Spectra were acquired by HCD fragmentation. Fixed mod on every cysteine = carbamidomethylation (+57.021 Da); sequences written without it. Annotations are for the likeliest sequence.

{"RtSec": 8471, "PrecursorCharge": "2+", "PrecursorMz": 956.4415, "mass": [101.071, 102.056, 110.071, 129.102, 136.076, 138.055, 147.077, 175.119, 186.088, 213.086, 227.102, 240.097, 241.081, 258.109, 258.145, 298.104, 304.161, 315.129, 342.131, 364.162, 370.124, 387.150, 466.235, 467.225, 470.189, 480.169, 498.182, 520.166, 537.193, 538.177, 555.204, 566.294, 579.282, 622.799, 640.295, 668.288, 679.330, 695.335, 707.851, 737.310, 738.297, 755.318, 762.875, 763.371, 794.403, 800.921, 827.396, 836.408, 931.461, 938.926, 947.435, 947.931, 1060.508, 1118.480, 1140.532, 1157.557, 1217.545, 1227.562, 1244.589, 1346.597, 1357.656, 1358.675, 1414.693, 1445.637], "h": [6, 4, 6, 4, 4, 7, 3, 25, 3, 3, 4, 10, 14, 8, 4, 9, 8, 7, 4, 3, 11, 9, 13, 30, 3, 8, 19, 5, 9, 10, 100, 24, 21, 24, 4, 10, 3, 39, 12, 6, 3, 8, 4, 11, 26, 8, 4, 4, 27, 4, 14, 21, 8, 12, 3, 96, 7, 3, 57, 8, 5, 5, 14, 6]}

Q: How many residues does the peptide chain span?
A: Residues: 16.

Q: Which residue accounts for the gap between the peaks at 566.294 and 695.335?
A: The residue mass of glutamate (E) is 129.043, which matches the gap of 129.041.

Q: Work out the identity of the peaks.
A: 175.119 = y1 +R, 304.161 = y2 +E, 467.225 = y3 +Y, 566.294 = y4 +V, 695.335 = y5 +E, 794.403 = y6 +V, 931.461 = y7 +H, 1060.508 = y8 +E, 1157.557 = y9 +P, 579.282 = y9++, 1244.589 = y10 +S, 622.799 = y10++, 1414.693 = y12 +GL, 707.851 = y12++, 836.408 = y14++ +EQ, 241.081 = b2 +[-17.0265]-QE, 370.124 = b3 +E, 498.182 = b4 +Q, 555.204 = b5 +G, 668.288 = b6 +L, 755.318 = b7 +S, 1118.480 = b10 +PEH, 1217.545 = b11 +V, 1140.532 = y9-NH3, 1227.562 = y10-NH3, 762.875 = y13-H2O++, 763.371 = y13-NH3++, 827.396 = y14-H2O++, 480.169 = b4-H2O, 537.193 = b5-H2O, 538.177 = b5-NH3, 737.310 = b7-H2O, 738.297 = b7-NH3, 213.086 = a2, 342.131 = a3, 470.189 = a4, 640.295 = a6, 947.435 = precursor-H2O++, 947.931 = precursor-NH3++, 186.088 = QG internal, 227.102 = PE internal, 240.097 = EQ-H2O internal, 258.109 = EQ internal, 258.145 = GLS internal, 315.129 = EQG internal, 364.162 = PEH internal, 387.150 = EEQ internal, 101.071 = immonium Q, 102.056 = immonium E, 110.071 = immonium H, 136.076 = immonium Y

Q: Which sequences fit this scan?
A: [-17.0265]-QEEQGLSPEHVEVYER (prob. 0.99)

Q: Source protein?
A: Protamine-2 (PRM2, P04554), residues 31 to 46.